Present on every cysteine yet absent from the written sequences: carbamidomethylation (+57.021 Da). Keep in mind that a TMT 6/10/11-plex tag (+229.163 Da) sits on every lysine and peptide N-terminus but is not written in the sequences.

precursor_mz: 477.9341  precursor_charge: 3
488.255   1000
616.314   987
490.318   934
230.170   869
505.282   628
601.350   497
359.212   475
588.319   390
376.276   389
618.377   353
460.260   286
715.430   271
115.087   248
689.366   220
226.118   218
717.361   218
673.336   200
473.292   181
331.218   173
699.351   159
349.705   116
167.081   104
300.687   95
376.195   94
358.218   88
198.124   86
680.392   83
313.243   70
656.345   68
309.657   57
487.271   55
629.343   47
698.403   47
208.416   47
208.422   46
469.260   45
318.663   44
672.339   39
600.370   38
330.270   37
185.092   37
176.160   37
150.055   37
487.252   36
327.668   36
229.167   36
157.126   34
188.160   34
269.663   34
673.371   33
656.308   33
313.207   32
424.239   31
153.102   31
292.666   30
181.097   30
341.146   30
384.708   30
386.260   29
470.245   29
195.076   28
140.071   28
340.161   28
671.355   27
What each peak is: 376.276 = y1; 490.318 = y2; 618.377 = y3; 715.430 = y4; 358.218 = y4²⁺; 359.212 = b1; 488.255 = b2; 616.314 = b3; 717.361 = b4; 473.292 = y2-NH3; 600.370 = y3-H2O; 601.350 = y3-NH3; 698.403 = y4-NH3; 349.705 = y4-NH3²⁺; 470.245 = b2-H2O; 699.351 = b4-H2O; 331.218 = a1; 460.260 = a2; 588.319 = a3; 689.366 = a4; 198.124 = internal PQ-CO; 226.118 = internal PQ; 340.161 = internal PQN; 230.170 = tag ion
Peptide matches:
* EEQTPQNK	99%
Formula: C55[13C]8H104N14[15N]2O21
Calculated mass: 1430.7771 Da
Mass error: +2.3 ppm
Explained intensity: 75%
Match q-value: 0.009
Protein match: L-lactate dehydrogenase A chain (LDHA, P00338)
Position in protein: 15-22
Species: Homo sapiens
Residues the ladder does not order: none

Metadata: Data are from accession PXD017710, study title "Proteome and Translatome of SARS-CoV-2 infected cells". The sample under study is from Homo sapiens. Experimental condition: run type: fraction series; material: cells; fraction: 1. The proteins had been digested by trypsin. Run on Q Exactive HF, fragmented with HCD.